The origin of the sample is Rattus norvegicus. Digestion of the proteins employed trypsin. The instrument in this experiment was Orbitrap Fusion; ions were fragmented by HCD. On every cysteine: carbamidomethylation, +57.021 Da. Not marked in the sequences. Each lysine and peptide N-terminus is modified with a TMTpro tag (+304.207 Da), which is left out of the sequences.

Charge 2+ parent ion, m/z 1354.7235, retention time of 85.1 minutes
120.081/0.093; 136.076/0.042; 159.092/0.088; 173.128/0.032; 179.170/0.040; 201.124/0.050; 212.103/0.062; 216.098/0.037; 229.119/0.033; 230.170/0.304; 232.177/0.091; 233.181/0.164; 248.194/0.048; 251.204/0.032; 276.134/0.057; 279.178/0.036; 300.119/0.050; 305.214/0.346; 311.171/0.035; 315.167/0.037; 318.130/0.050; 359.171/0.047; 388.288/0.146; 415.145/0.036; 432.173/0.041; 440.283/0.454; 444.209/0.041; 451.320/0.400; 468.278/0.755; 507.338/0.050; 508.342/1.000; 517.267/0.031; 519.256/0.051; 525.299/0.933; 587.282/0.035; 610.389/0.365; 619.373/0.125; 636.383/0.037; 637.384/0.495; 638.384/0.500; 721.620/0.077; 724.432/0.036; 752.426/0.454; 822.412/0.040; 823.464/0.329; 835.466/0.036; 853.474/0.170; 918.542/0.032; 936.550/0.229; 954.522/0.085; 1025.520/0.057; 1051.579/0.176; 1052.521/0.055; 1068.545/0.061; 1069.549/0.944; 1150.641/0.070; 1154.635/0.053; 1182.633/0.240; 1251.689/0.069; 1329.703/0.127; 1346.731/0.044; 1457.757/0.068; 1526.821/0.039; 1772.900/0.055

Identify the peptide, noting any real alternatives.
YGINTTDIFQTVDLWEGK (0.99)

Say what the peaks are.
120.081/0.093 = imm(F); 136.076/0.042 = imm(Y); 159.092/0.088 = imm(W); 173.128/0.032 = int TV-CO; 179.170/0.040 = unassigned; 201.124/0.050 = int TV; 212.103/0.062 = unassigned; 216.098/0.037 = int NT; 229.119/0.033 = int DI; 230.170/0.304 = unassigned; 232.177/0.091 = unassigned; 233.181/0.164 = unassigned; 248.194/0.048 = unassigned; 251.204/0.032 = unassigned; 276.134/0.057 = int FQ; 279.178/0.036 = unassigned; 300.119/0.050 = int TTD-H2O; 305.214/0.346 = tag ion; 311.171/0.035 = unassigned; 315.167/0.037 = unassigned; 318.130/0.050 = int TTD; 359.171/0.047 = unassigned; 388.288/0.146 = unassigned; 415.145/0.036 = unassigned; 432.173/0.041 = int NTTD; 440.283/0.454 = a1; 444.209/0.041 = int QTVD; 451.320/0.400 = y1; 468.278/0.755 = b1; 507.338/0.050 = unassigned; 508.342/1.000 = y2; 517.267/0.031 = unassigned; 519.256/0.051 = unassigned; 525.299/0.933 = b2; 587.282/0.035 = unassigned; 610.389/0.365 = a3; 619.373/0.125 = y3-H2O; 636.383/0.037 = unassigned; 637.384/0.495 = y3; 638.384/0.500 = b3; 721.620/0.077 = unassigned; 724.432/0.036 = a4; 752.426/0.454 = b4; 822.412/0.040 = unassigned; 823.464/0.329 = y4; 835.466/0.036 = b5-H2O; 853.474/0.170 = b5; 918.542/0.032 = y5-H2O; 936.550/0.229 = y5; 954.522/0.085 = b6; 1025.520/0.057 = unassigned; 1051.579/0.176 = y6; 1052.521/0.055 = b7-NH3; 1068.545/0.061 = unassigned; 1069.549/0.944 = b7; 1150.641/0.070 = y7; 1154.635/0.053 = a8; 1182.633/0.240 = b8; 1251.689/0.069 = y8; 1329.703/0.127 = b9; 1346.731/0.044 = unassigned; 1457.757/0.068 = b10; 1526.821/0.039 = y10; 1772.900/0.055 = b13

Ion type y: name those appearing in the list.
y1, y2, y3, y4, y5, y6, y7, y8 and y10.

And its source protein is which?
Transgelin-2 (Tagln2, Q5XFX0), residues 103 to 120.